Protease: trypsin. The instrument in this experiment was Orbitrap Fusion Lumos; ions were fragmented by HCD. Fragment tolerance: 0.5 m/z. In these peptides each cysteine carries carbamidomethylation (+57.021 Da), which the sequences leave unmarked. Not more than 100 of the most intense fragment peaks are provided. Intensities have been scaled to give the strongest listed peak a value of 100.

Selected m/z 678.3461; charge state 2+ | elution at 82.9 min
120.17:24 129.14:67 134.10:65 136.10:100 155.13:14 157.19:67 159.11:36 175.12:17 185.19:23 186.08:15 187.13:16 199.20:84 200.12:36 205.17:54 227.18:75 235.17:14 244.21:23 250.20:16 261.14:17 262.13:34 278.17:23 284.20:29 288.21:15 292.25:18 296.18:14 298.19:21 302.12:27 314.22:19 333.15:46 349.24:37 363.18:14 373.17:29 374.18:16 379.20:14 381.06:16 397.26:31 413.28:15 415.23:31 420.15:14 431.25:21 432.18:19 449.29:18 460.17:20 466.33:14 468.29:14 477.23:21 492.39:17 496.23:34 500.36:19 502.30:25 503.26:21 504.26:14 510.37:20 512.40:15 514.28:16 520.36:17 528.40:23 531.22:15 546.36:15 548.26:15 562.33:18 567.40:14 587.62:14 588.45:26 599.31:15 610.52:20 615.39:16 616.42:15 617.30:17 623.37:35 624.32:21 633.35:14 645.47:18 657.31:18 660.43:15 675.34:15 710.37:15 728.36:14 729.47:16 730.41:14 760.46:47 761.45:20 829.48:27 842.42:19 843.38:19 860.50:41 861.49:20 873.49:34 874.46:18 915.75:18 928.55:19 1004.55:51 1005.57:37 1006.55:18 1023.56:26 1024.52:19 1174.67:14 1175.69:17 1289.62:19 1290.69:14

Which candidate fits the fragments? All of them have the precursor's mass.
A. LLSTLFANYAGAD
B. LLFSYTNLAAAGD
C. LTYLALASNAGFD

The answer is LLSTLFANYAGAD, option A. In terms of matched b and y ions, the counts are 13 for A, 7 for B and 4 for C.

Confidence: almost certain
Peak identities: 120.17 [Imm-F], 134.10 [y1], 136.10 [Imm-Y], 187.13 [y2-H2O], 199.20 [a2], 205.17 [y2], 227.18 [b2], 262.13 [y3], 296.18 [b3-H2O], 314.22 [b3], 333.15 [y4], 397.26 [b4-H2O], 415.23 [b4], 496.23 [y5], 500.36 [a5], 510.37 [b5-H2O], 528.40 [b5], 675.34 [b6], 728.36 [b7-H2O], 842.42 [b8-H2O], 860.50 [b8], 861.49 [b8 iso1], 1023.56 [b9]